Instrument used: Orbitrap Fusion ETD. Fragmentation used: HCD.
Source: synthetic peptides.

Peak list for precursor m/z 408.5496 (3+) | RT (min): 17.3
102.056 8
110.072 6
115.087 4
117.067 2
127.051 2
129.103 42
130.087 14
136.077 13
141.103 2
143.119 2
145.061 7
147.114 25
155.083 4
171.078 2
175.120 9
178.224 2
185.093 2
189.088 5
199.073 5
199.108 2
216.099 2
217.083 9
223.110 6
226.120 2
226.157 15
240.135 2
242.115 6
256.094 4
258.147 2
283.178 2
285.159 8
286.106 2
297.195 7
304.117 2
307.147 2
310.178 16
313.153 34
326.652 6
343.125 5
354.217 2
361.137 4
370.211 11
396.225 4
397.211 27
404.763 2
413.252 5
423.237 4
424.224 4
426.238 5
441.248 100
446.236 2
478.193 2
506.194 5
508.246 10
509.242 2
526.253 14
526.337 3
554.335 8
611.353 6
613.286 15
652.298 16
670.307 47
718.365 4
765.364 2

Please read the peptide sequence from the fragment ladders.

Precursor at m/z 408.5496 and 3+, hence neutral mass 1222.627 Da.

y series from the C-terminal end, starting value H2O + H+ (19.018):
y1 147.114: +128.096 = K
y2 310.178: +163.064 = Y
y3 397.211: +87.033 = S
y4 526.253: +129.042 = E
y5 613.286: +87.033 = S
y6 670.307: +57.021 = G
Difference between MH+ and the last y ion: 553.33 = an open gap

b-ion ladder, read starting at the N-terminus, from a single proton (1.007):
b2 226.157: +225.150 = a gap that could be K + P
b4 370.211: +144.054 = a gap that could be G + S
b5 441.248: +71.037 = A
b6 554.335: +113.087 = L/I
b7 611.353: +57.018 = G

These steps get as far as <225.150><144.054>ALGSESYK, leaving the gaps open. Leu and Ile weigh the same, so both are written L.

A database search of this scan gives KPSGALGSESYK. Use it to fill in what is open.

- KP: calculated 225.148, observed 225.150
- SG: calculated 144.053, observed 144.054
The peptide's calculated mass is 1222.619 Da.

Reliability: near certain, 99%
Peak assignments: 147.114: y1, 310.178: y2, 397.211: y3, 199.108: y3^2, 526.253: y4, 613.286: y5, 307.147: y5^2, 670.307: y6, 226.157: b2, 370.211: b4, 441.248: b5, 554.335: b6, 611.353: b7, 129.103: y1-18, 130.087: y1-17, 508.246: y4-18, 652.298: y6-18, 326.652: y6-18^2, 423.237: b5-18, 424.224: b5-17, 413.252: a5, 526.337: a6, 117.067: internal-SG-28, 127.051: internal-SG-18, 145.061: internal-SG, 185.093: internal-PS, 189.088: internal-SE-28, 199.073: internal-SE-18, 216.099: internal-SGA, 217.083: internal-SE, 240.135: internal-LGS-18, 242.115: internal-PSG, 258.147: internal-LGS, 286.106: internal-SES-18, 304.117: internal-SES, 313.153: internal-PSGA, 361.137: internal-GSES, 426.238: internal-PSGAL, 102.056: immonium E, 136.077: immonium Y, 509.242: y4-18 iso1